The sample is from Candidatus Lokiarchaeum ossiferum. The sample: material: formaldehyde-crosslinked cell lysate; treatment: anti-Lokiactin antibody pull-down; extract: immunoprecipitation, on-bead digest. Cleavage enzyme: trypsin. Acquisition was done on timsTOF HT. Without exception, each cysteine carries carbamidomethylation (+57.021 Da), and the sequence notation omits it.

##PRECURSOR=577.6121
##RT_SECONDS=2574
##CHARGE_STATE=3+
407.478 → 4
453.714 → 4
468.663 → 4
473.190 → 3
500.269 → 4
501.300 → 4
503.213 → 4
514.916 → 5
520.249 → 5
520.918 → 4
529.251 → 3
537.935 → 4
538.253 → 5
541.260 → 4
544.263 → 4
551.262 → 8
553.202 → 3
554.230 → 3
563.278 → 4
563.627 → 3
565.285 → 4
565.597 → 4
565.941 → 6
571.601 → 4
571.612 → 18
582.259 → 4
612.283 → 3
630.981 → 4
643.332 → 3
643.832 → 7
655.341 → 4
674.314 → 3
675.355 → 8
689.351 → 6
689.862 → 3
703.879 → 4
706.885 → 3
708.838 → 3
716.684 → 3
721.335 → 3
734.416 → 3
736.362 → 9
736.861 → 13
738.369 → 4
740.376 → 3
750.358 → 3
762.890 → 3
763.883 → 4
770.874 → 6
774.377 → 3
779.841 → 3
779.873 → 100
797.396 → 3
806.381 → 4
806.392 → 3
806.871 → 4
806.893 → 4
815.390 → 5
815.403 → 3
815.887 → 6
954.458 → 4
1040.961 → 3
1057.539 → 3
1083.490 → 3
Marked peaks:
y6	734.416
y9	1057.539
y11 2+	643.332
y13 2+	736.362
y14 2+	779.873
y15 2+	815.390
y14-H2O 2+	770.874
y15-H2O 2+	806.392
y15-NH3 2+	806.871
b6-H2O	541.260
parent-H2O 3+	571.612
y13 2+ isotope	736.861
y15-H2O 2+ isotope	806.893
y15 2+ isotope	815.887
Interpretation: TASGEIDHDATELLMK, probability 90%
Modified residues: none | Calculated mass: 1729.8193 Da | Share of listed intensity explained: 47% | Bond coverage: 6 of 15 | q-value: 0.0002 | Order not shown by the fragments: G4-E5, I6-D7, H8-A10, T11-K16